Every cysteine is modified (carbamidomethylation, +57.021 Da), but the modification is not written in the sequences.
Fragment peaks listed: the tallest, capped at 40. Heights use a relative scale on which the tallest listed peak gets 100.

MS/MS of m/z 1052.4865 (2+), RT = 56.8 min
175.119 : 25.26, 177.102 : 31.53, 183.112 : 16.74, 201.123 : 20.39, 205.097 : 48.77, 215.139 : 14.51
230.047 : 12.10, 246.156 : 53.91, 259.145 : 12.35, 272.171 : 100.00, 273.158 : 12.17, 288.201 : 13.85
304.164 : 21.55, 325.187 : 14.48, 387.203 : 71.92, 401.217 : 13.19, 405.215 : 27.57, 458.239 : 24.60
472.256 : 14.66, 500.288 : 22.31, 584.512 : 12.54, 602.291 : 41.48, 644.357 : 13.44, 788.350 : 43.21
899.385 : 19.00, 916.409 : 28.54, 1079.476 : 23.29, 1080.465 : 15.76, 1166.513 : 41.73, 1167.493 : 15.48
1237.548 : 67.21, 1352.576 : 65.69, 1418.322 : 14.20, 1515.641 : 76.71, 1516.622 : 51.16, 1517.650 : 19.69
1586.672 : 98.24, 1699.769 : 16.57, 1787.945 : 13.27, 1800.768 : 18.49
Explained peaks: 175.12 (y1+ +R); 272.17 (y2+ +P); 401.22 (y3+ +E); 458.24 (y4+ +G); 602.29 (y6+ +SG); 788.35 (y8+ +GE); 916.41 (y9+ +Q); 1079.48 (y10+ +Y); 1166.51 (y11+ +S); 1237.55 (y12+ +A); 1352.58 (y13+ +D); 1515.64 (y14+ +Y); 1586.67 (y15+ +A); 1699.77 (y16+ +I); 205.10 (b2+ +GF); 304.16 (b3+ +V); 405.22 (b4+ +T); 899.39 (y9-NH3+); 387.20 (b4-H2O+); 500.29 (b5-H2O+); 177.10 (a2+); 183.11 (int VT-H2O); 201.12 (int VT); 215.14 (int TI)
Ranked matches: {"GFVTIAYDASYQGESGGEPR": "99%"}
Modifications: none; Molecular formula: C92H134N24O33; Monoisotopic mass: 2102.9545 Da; Backbone bonds with an ion: 16 of 19; Observed mass: 2102.958 Da; Order not shown by the fragments: G1-F2, G13-E14, S15-G16

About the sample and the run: Source organism: Escherichia coli. The protease used was trypsin. Acquisition: HCD on Q Exactive.